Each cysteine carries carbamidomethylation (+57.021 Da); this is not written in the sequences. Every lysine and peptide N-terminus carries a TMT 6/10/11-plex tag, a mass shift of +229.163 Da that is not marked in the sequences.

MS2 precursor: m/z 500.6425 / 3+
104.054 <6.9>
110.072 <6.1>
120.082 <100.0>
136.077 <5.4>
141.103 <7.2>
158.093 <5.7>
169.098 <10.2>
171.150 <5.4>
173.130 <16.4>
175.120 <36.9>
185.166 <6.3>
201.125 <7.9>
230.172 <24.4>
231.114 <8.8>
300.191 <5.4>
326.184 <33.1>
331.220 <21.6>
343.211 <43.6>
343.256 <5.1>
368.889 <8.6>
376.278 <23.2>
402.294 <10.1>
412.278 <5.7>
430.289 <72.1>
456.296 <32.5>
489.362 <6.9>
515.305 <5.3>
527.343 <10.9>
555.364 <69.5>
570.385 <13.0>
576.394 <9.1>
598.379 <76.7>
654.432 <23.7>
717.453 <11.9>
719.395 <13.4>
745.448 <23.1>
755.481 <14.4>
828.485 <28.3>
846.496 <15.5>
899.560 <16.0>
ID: TVPAFTVVIPAR [0.99]
Modifications: only the fixed ones
Mass error: -1.2 ppm
Intensity explained: 85%
Bond coverage: 10 of 11
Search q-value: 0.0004
Protein: 3-deoxy-manno-octulosonate cytidylyltransferase (kdsB, Q0KE19)
Precursor neutral mass: 1498.906 Da
Residues whose order the peaks leave open: P10-A11
Peak annotations: imm. F (120.082), PA-CO internal (141.103), y1-NH3 (158.093), PA internal (169.098), TV-CO internal (173.130), y1 (175.120), TV internal (201.125), cleaved tag (230.172), TVV internal (300.191), y3-NH3 (326.184), b1 (331.220), y3 (343.211), a2 (402.294), b2-H2O (412.278), b2 (430.289), y4 (456.296), b3 (527.343), y5 (555.364), a4 (570.385), b4 (598.379), y6 (654.432), a5 (717.453), b5 (745.448), y7 (755.481), b6-H2O (828.485), b6 (846.496)

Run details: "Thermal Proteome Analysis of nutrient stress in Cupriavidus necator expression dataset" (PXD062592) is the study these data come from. Sampled organism(s): Cupriavidus necator H16. Recorded for this sample: strain: H16; material: cells. Digestion: trypsin. What were the spectra measured on? Q Exactive. Processing: isotope clusters collapsed and converted to charge 1; other peaks left as measured.